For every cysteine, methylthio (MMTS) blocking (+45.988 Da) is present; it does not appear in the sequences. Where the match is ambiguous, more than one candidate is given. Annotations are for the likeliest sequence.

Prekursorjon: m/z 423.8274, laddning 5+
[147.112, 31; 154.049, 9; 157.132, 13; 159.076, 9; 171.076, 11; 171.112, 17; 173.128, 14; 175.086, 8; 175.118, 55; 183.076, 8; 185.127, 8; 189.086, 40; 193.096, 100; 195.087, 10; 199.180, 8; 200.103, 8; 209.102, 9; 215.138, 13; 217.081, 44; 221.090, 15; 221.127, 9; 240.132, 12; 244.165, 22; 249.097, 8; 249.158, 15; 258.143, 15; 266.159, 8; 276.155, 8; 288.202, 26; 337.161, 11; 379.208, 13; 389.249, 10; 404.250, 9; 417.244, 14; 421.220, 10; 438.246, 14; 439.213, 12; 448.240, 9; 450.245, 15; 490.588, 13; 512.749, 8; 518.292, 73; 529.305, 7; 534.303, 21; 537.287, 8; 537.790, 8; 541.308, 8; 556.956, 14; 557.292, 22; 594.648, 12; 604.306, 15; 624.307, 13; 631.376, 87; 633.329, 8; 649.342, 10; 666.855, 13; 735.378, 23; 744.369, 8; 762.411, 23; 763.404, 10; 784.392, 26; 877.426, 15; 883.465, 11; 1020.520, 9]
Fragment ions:
147.112 → y1
171.112 → b2
258.143 → y2-H2O
276.155 → y2
337.161 → internal-AQH
379.208 → internal-LQH
404.250 → y3
421.220 → y10+++
450.245 → internal-IAQH
490.588 → y12+++
518.292 → b5
541.308 → y4
556.956 → y14+++
557.292 → y14+++ iso1
594.648 → y15+++
666.855 → y11++
735.378 → y12++
784.392 → y6
883.465 → y7
1020.520 → y8
Match: IGYIAQHALQHVNEHKEK (secure, 99%)
Calculated mass: 2114.1021 Da
Bonds covered: 14 of 17
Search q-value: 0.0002
Species: Saccharomyces cerevisiae
Neutral mass: 2114.101 Da
Order taken from the database: I1-G2, L9-Q10, N13-E14

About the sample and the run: The biological source of the sample is Saccharomyces cerevisiae. The sample: material: whole cell lysate, affinity pulldown eluate; medium: YPD; time: mid-exponential phase. The proteins had been digested by trypsin. Instrument used: Q Exactive.